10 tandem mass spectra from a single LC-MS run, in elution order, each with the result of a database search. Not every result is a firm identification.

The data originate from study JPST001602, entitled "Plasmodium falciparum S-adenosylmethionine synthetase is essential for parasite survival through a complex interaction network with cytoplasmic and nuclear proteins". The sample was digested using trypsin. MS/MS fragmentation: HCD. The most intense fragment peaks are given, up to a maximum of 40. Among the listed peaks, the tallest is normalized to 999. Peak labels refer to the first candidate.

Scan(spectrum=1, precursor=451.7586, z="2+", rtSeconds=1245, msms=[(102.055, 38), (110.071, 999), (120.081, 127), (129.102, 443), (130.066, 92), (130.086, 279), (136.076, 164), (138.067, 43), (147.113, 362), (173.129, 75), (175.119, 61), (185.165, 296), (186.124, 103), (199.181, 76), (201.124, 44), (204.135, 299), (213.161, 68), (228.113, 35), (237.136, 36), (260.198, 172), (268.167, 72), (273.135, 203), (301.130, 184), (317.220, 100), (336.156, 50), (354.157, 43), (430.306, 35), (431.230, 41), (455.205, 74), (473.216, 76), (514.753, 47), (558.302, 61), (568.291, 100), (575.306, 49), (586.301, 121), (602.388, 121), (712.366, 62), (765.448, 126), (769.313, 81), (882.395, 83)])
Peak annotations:
- y1 +K, 147.113
- y2 +G, 204.135
- y3 +L, 317.220
- y4 +L, 430.306
- y6 +AT, 602.388
- y7 +Y, 765.448
- b2 +HY, 301.130
- b4 +AT, 473.216
- b5 +L, 586.301
- y1-18, 129.102
- y1-17, 130.086
- y2-18, 186.124
- b3-18, 354.157
- b4-18, 455.205
- b5-18, 568.291
- a2, 273.135
- a5, 558.302
- YAT internal, 336.156
- immonium H, 110.071
- immonium Y, 136.076
Suggested sequence: HYATLLGK
Chance of being right: 0.99
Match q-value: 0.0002; Order not fixed by the main ion series: A3-T4

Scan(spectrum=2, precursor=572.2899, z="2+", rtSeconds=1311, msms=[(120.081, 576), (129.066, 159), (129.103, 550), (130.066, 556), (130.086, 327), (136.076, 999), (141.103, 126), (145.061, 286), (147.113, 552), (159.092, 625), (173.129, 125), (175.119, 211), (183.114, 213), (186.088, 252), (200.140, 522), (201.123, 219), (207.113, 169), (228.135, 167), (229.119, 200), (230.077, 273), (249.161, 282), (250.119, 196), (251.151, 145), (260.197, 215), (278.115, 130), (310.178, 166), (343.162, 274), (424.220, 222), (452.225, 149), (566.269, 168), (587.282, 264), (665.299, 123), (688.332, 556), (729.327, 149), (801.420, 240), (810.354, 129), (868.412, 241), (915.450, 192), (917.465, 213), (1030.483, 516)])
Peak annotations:
- y1 +K, 147.113
- y2 +Y, 310.178
- y3 +N, 424.220
- y4 +Y, 587.282
- y5 +T, 688.332
- y6 +I, 801.420
- y7 +N, 915.450
- y8 +N(deam), 1030.483
- b2 +LN(deam), 229.119
- b3 +N, 343.162
- y1-18, 129.103
- y1-17, 130.086
- a2, 201.123
- NI-28 internal, 200.140
- NI internal, 228.135
- N(deam)N internal, 230.077
- YN-28 internal, 250.119
- YN internal, 278.115
- immonium Y, 136.076
Suggested sequence: LN(deam)NITYNYK
Chance of being right: 0.98
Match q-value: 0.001; Order not fixed by the main ion series: none

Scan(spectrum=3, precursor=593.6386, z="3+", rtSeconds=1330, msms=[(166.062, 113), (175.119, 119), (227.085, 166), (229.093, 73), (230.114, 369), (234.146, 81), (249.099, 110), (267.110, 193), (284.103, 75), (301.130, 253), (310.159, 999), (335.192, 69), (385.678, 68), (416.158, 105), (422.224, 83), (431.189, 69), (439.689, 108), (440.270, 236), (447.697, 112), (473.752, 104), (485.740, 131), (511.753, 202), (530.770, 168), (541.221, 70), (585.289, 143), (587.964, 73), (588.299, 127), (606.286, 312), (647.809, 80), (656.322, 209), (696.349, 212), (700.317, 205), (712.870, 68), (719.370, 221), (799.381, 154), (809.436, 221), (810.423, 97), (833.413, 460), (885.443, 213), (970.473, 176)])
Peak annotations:
- y1 +R, 175.119
- y5, 606.286
- y6 +I, 719.370
- y7 +N, 833.413
- y8 +H, 970.473
- y8^2+, 485.740
- y11^2+ +NNI, 656.322
- y12^2+ +I, 712.870
- b4, 696.349
- b5 +I, 809.436
- b6^2+ +H, 473.752
- b7^2+ +N, 530.770
- y11-17^2+, 647.809
- a2, 440.270
- p-17^3+, 587.964
- p-17^3+ iso1, 588.299
Suggested sequence: K(bio)INNIHNITSNER
Chance of being right: 0.90
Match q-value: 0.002; Order not fixed by the main ion series: T9-E12

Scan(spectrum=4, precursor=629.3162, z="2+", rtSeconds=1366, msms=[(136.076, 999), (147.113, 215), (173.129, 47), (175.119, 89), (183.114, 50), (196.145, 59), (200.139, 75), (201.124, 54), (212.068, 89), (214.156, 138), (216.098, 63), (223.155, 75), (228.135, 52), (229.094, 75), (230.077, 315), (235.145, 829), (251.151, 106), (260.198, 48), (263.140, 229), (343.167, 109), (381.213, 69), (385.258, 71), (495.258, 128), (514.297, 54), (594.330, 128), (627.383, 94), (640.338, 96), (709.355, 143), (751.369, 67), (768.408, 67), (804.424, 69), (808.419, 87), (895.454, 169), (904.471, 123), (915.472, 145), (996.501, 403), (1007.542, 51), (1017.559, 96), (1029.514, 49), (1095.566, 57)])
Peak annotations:
- y1 +K, 147.113
- y2 +I, 260.198
- y5 +HNE, 640.338
- y6 +Q, 768.408
- y7 +F, 915.472
- b2 +NN(deam), 230.077
- b3 +I, 343.167
- y6-17, 751.369
- b2-18, 212.068
Suggested sequence: NN(deam)IFQHNEIK
Chance of being right: 0.65
Other contenders: N(deam)NIFQHNEIK (prob. 0.35)

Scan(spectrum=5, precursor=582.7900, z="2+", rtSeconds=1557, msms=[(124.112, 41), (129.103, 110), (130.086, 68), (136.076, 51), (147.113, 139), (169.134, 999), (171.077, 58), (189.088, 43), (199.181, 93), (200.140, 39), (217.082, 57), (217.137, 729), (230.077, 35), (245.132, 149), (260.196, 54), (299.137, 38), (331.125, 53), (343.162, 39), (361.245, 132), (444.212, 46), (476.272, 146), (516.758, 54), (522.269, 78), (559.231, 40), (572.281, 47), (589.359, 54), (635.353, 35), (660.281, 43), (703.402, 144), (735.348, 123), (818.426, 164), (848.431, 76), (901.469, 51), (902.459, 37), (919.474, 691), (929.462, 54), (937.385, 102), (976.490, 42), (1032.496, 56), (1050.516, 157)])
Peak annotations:
- y4, 572.281
- y5 +Y, 735.348
- y6 +I, 848.431
- y7 +Q, 976.490
- b2 +ST, 189.088
- b2-18, 171.077
- b3-18, 299.137
- immonium Y, 136.076
Suggested sequence: STQIYYFSR
Chance of being right: 0.90
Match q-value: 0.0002; Order not fixed by the main ion series: S1-T2, Y6-R9

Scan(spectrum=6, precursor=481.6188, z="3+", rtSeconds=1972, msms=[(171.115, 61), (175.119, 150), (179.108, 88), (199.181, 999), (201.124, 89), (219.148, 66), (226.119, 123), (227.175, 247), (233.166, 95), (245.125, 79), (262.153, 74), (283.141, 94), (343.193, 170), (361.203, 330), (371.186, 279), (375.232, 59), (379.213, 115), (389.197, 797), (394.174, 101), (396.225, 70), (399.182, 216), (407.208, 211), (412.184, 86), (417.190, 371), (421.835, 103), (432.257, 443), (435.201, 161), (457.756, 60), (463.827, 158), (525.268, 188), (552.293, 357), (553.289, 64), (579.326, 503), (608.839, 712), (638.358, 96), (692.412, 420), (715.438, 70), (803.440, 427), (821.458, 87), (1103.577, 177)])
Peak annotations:
- y1 +R, 175.119
- y2 +S, 262.153
- y3 +I, 375.232
- y4 +G, 432.257
- y5 +F, 579.326
- y6 +I, 692.412
- y7 +E, 821.458
- y10 +GD(-h2o)K, 1103.577
- y10^2+, 552.293
- y11^2+ +I, 608.839
- b2 +LI, 227.175
- y2-17, 245.125
- y7-18, 803.440
- a2, 199.181
- IS internal, 201.124
- D(-h2o)K internal, 226.119
- GD(-h2o)K internal, 283.141
- IGD(-h2o)K internal, 396.225
- GD(-h2o)KE internal, 412.184
Suggested sequence: LIIGD(-h2o)KEIFGISR
Chance of being right: 0.50
Other contenders: LIIGDKE(-h2o)IFGISR (prob. 0.40)

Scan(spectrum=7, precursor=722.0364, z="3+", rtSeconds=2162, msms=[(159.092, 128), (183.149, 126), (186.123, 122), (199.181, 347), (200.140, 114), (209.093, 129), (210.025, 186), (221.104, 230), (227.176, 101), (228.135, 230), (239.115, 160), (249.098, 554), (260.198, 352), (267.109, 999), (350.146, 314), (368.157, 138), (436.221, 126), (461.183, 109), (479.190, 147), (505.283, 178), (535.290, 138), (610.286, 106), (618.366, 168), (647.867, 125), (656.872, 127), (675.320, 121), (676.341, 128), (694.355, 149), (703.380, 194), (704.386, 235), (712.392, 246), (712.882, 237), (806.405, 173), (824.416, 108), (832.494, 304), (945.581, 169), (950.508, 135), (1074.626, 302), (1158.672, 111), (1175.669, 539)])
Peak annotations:
- y7, 950.508
- y13^2+, 806.405
- b2-18, 209.093
- b4-18, 436.221
- b5-18, 535.290
Suggested sequence: EPINVFN(deam)GDNIYHYVLQK
Chance of being right: 0.35
Other contenders: EPINVFNGDNIYHYVLQK at M+1 (prob. 0.25)

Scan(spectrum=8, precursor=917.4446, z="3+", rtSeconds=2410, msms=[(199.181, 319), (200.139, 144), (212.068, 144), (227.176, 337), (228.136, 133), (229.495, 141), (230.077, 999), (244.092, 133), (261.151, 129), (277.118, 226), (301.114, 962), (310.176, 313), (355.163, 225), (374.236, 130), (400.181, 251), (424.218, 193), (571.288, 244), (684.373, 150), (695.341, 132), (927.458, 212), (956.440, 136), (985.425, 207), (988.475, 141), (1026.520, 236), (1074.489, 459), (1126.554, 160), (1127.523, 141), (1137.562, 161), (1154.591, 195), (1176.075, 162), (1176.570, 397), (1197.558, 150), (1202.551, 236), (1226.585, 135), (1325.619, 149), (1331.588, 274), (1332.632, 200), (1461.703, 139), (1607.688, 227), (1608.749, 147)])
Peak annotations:
- y2 +YK, 310.176
- y3 +N, 424.218
- y4 +F, 571.288
- y5 +L, 684.373
- y7 +NE, 927.458
- y8 +V, 1026.520
- y9 +Q, 1154.591
- y20^2+, 1176.075
- b2 +N(deam)N, 230.077
- b3 +A, 301.114
- b4 +V, 400.181
- y9-17, 1137.562
- y13-18, 1608.749
- b2-18, 212.068
- NI-28 internal, 200.139
- NI internal, 228.136
- NE internal, 244.092
- y20^2+ iso1, 1176.570
Suggested sequence: N(deam)NAVVGNIGHFDDEIQVNELFNYK
Chance of being right: 0.45
Other contenders: NN(deam)AVVGNIGHFDDEIQVNELFNYK (prob. 0.40)

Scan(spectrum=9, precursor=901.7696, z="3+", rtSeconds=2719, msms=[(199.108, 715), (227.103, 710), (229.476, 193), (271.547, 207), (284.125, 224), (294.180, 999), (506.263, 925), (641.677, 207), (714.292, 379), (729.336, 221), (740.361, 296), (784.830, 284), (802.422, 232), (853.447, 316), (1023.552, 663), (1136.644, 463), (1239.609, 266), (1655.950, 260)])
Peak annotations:
- y2 +FK, 294.180
- y4 +PD, 506.263
- y6 +SF, 740.361
- y7 +I, 853.447
- y9 +GI, 1023.552
- y10 +I, 1136.644
- b2 +PE, 227.103
- b3 +G, 284.125
- b7, 714.292
- a2, 199.108
Suggested sequence: PEGSEVDMVEEIDHIGIISFPDFK
Chance of being right: 0.90
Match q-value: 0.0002; Order not fixed by the main ion series: P1-E2, S4-D7, M8-H14, G16-I17, S19-F20, P21-D22, F23-K24

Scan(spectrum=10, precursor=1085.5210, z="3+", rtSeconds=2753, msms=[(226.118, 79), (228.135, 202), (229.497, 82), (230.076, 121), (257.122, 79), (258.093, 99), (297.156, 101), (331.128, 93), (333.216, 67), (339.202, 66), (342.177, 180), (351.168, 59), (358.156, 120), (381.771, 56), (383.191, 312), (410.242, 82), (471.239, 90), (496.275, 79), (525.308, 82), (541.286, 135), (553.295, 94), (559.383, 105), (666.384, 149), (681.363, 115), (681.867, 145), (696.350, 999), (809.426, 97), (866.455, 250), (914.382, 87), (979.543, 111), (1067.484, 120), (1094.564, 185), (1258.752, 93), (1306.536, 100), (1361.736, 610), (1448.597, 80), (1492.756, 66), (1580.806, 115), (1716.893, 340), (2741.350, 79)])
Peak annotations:
- y3 +AMH, 358.156
- y4 +L, 471.239
- y6 +PQ, 696.350
- y7 +I, 809.426
- y8 +G, 866.455
- y9 +I, 979.543
- y10 +D, 1094.564
- y13 +PGI, 1361.736
- y13^2+, 681.363
- y14 +M, 1492.756
- b2 +ND, 230.076
- b3 +T, 331.128
- b13, 1306.536
- b15 +AA, 1448.597
- b9-18, 914.382
- PQ internal, 226.118
- NL internal, 228.135
- AAN internal, 257.122
- PC(cam) internal, 258.093
- IPQ internal, 339.202
- PGID internal, 383.191
- PQLA internal, 410.242
- PGIDI internal, 496.275
- PGIDIG internal, 553.295
- y13^2+ iso1, 681.867
Suggested sequence: NDTPC(cam)GSTVGSMVAANLSMPGIDIGIPQLAMH
Chance of being right: 0.90
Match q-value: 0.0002; Order not fixed by the main ion series: N1-D2, P4-V13, N16-S18, P20-I22, P27-Q28, A30-H32